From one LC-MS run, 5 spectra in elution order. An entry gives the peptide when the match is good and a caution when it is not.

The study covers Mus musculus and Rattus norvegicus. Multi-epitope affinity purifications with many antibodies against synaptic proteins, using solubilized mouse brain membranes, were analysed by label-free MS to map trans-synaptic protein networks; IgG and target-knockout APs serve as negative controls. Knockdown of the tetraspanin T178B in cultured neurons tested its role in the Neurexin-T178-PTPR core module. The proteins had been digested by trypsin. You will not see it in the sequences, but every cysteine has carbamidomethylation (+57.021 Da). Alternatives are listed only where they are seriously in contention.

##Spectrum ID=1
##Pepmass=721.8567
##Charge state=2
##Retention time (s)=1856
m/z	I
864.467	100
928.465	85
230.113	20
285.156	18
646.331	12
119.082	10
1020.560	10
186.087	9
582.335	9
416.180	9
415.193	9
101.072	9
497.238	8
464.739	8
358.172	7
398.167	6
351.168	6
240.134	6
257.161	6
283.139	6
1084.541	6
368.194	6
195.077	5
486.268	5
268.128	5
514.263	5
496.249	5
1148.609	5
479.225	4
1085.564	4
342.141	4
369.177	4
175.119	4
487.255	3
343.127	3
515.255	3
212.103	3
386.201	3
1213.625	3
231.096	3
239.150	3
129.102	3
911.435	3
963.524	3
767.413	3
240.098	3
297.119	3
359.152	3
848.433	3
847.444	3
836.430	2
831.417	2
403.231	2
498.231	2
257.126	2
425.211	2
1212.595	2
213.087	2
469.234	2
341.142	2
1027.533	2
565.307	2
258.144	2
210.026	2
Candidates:
1. TQQGVPGQPM[Oxidation]NLR via the M+1 peak (75%)
2. TQQ[Deamidated]GVPGQPM[Oxidation]NLR (10%)
Explained peaks for the leading candidate: 175.119 -> y1, 646.331 -> y5, 831.417 -> y7, 928.465 -> y8, 464.739 -> y8^2, 1027.533 -> y9, 230.113 -> b2, 358.172 -> b3, 415.193 -> b4, 514.263 -> b5, 582.335 -> y5-CH4SO, 767.413 -> y7-CH4SO, 864.467 -> y8-CH4SO, 911.435 -> y8-NH3, 1020.560 -> y10-CH4SO, 1148.609 -> y11-CH4SO, 212.103 -> b2-H2O, 213.087 -> b2-NH3, 341.142 -> b3-NH3, 398.167 -> b4-NH3, 496.249 -> b5-H2O, 497.238 -> b5-NH3, 486.268 -> a5, 283.139 -> internal PGQ, 285.156 -> internal QGV, 101.072 -> imm Q

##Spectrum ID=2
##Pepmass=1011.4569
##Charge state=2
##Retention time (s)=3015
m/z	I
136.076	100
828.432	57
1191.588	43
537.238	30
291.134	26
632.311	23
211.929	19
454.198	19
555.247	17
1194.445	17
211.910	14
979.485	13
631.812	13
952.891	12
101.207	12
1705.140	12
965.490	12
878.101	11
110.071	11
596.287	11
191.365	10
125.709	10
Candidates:
1. [Formyl]-VYYTM[Oxidation]EPEHPVGNWQK (40%)
Explained peaks: 632.311 -> y5, 828.432 -> y7, 965.490 -> y8, 1191.588 -> y10, 596.287 -> y10^2, 291.134 -> b2, 454.198 -> b3, 555.247 -> b4, 537.238 -> b4-H2O, 110.071 -> imm H, 136.076 -> imm Y

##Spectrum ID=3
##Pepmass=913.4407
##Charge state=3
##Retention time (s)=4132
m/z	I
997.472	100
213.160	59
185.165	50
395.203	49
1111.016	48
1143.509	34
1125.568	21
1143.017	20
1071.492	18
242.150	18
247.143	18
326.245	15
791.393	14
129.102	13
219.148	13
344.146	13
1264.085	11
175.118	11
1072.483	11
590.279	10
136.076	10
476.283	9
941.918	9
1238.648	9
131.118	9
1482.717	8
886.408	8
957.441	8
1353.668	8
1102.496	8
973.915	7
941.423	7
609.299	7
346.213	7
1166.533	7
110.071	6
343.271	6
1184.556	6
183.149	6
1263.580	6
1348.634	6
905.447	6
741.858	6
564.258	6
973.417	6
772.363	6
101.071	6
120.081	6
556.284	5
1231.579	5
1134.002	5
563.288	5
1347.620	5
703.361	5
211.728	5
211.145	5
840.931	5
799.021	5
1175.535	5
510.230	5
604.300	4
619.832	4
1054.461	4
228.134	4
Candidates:
1. VILQPLEGIM[Oxidation]GSDYINANYVDGYR, carrying a sodium ion in place of a proton (+21.982 Da) at an undetermined site (90%)
Explained peaks: 175.118 -> y1, 395.203 -> y3, 510.230 -> y4, 609.299 -> y5, 772.363 -> y6, 886.408 -> y7, 957.441 -> y8, 1071.492 -> y9, 1184.556 -> y10, 1347.620 -> y11, 973.417 -> y17^2, 1143.017 -> y20^2, 1263.580 -> y22^2, 213.160 -> b2, 326.245 -> b3, 1054.461 -> y9-NH3, 941.423 -> y17-CH4SO^2, 1111.016 -> y20-CH4SO^2, 1134.002 -> y20-H2O^2, 1231.579 -> y22-CH4SO^2, 185.165 -> a2, 101.071 -> imm Q, 136.076 -> imm Y, 941.918 -> y17-CH4SO^2 M+1, 973.915 -> y17^2 M+1, 1264.085 -> y22^2 M+1, 1348.634 -> y11 M+1

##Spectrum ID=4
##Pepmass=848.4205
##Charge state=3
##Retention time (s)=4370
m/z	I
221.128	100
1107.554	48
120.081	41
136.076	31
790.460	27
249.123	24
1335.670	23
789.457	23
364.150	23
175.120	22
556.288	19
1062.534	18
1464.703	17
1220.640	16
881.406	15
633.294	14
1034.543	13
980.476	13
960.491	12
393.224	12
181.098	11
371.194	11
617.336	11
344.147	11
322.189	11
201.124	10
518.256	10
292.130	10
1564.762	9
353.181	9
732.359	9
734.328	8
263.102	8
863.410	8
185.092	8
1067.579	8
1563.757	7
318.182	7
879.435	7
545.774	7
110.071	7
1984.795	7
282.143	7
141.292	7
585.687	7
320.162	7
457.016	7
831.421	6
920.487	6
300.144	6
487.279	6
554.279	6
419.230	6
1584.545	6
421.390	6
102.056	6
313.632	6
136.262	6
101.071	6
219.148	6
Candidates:
1. TFDPTTAFVVEDLKPNT[Dehydrated]EYAFR (40%)
2. TFDPTTAFVVEDLKPNTE[Dehydrated]YAFR (30%)
The doubt is over which residue is modified.
Explained peaks for the leading candidate: 175.120 -> y1, 322.189 -> y2, 393.224 -> y3, 556.288 -> y4, 1107.554 -> y9, 554.279 -> y9^2, 1220.640 -> y10, 1335.670 -> y11, 1464.703 -> y12, 1563.757 -> y13, 249.123 -> b2, 364.150 -> b3, 734.328 -> b7, 881.406 -> b8, 980.476 -> b9, 1564.762 -> b14, 831.421 -> b15^2, 545.774 -> y9-NH3^2, 863.410 -> b8-H2O, 879.435 -> b16-H2O^2, 221.128 -> a2, 263.102 -> internal FD, 318.182 -> internal AFV, 320.162 -> internal TAF, 344.147 -> internal VED, 371.194 -> internal PTTA, 419.230 -> internal TAFV, 102.056 -> imm E, 120.081 -> imm F, 136.076 -> imm Y

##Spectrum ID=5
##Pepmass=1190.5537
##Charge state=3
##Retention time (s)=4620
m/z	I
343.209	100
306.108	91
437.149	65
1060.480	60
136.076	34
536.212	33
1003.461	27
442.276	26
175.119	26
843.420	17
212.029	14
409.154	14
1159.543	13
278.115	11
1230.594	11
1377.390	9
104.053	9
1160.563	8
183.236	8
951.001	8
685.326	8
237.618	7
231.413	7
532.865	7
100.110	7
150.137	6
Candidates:
1. [Formyl]-NYMVQTEDQYSFIHEALLEAVGCGNTEVPAR (40%)
Explained peaks: 175.119 -> y1, 343.209 -> y3, 442.276 -> y4, 843.420 -> y8, 1003.461 -> y9, 1060.480 -> y10, 1159.543 -> y11, 1230.594 -> y12, 306.108 -> b2, 437.149 -> b3, 536.212 -> b4, 278.115 -> a2, 409.154 -> a3, 104.053 -> imm M, 136.076 -> imm Y